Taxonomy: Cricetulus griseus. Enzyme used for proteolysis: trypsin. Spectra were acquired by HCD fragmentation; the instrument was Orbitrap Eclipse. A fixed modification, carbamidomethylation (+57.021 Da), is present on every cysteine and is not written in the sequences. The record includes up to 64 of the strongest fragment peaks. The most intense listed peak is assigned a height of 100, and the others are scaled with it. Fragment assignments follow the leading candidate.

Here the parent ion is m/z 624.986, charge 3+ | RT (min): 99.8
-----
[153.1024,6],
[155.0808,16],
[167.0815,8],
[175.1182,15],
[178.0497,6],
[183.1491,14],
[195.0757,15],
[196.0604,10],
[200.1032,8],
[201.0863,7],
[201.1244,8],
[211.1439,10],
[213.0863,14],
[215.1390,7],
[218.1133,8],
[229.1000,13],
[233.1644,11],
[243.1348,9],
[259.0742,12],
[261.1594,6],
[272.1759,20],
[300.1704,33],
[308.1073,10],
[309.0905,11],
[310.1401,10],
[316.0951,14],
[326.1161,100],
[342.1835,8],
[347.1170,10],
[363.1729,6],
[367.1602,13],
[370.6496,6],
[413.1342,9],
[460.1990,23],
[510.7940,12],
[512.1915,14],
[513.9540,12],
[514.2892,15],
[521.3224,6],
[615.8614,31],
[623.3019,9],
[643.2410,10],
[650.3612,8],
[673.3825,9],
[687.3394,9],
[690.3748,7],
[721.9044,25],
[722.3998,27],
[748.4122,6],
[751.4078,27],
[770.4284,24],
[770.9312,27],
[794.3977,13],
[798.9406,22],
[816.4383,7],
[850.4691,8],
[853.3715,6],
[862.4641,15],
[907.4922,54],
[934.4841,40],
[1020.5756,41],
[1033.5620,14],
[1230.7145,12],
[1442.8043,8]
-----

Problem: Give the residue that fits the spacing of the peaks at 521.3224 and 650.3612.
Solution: The residue matching the gap of 129.0388 is glutamate (E), residue mass 129.0426.

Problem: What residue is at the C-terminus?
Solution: That is arginine (R).

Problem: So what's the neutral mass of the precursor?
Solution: 1871.936 Da, which is the difference m/z − 1.00728 multiplied by 3.

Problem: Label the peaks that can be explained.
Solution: 175.1182 (y1) | 213.0863 (b2-CH4SO) | 259.0742 (b2-H2O) | 261.1594 (y4++) | 310.1401 (internal PPD) | 316.0951 (b3-H2O) | 367.1602 (b4-CH4SO) | 510.7940 (y9++) | 513.9540 (y14+++) | 514.2892 (y14+++ M+1) | 521.3224 (y4) | 615.8614 (y11++) | 643.2410 (b6) | 650.3612 (y5) | 673.3825 (y12++) | 721.9044 (y13++) | 722.3998 (y13++ M+1) | 751.4078 (y6) | 770.4284 (y14++) | 770.9312 (y14++ M+1) | 798.9406 (y15++) | 850.4691 (y7) | 853.3715 (b8) | 907.4922 (y8) | 1020.5756 (y9) | 1230.7145 (y11) | 1442.8043 (y13)

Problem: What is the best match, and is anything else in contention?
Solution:
1) EM[+15.9949]GPPDPILGVTEAFKR: very strong, 99%